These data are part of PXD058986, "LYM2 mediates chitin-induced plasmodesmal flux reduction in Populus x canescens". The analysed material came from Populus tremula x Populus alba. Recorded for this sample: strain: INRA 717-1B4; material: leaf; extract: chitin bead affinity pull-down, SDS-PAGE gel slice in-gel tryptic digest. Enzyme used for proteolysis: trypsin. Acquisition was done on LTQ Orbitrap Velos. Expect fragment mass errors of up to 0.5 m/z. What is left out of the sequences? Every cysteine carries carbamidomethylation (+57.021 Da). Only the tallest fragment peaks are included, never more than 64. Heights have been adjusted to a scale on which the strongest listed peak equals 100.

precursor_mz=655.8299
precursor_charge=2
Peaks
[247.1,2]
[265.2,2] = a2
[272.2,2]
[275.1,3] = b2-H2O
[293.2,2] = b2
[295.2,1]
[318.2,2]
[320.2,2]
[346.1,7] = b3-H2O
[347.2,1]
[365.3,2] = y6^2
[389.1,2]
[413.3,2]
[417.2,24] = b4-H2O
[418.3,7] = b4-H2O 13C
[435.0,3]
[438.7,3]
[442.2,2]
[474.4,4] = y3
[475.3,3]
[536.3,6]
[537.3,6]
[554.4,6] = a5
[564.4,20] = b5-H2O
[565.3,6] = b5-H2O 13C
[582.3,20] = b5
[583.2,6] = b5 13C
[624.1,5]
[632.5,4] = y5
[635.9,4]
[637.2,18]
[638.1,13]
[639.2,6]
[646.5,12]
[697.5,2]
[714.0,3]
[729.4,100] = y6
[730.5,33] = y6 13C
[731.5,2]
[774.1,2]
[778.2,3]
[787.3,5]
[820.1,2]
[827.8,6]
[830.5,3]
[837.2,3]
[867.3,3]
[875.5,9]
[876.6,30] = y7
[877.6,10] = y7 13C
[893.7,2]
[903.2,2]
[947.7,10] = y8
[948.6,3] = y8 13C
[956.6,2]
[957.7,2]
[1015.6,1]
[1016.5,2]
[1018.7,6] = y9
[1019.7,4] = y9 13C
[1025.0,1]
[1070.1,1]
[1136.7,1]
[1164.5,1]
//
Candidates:
#1 EYAAFPASWLR (secure)
Modified residues: none
Elemental formula: C63H87N15O16
Calculated monoisotopic mass: 1309.6455 Da
Matched intensity: 67%
Backbone bonds with an ion: 6 of 10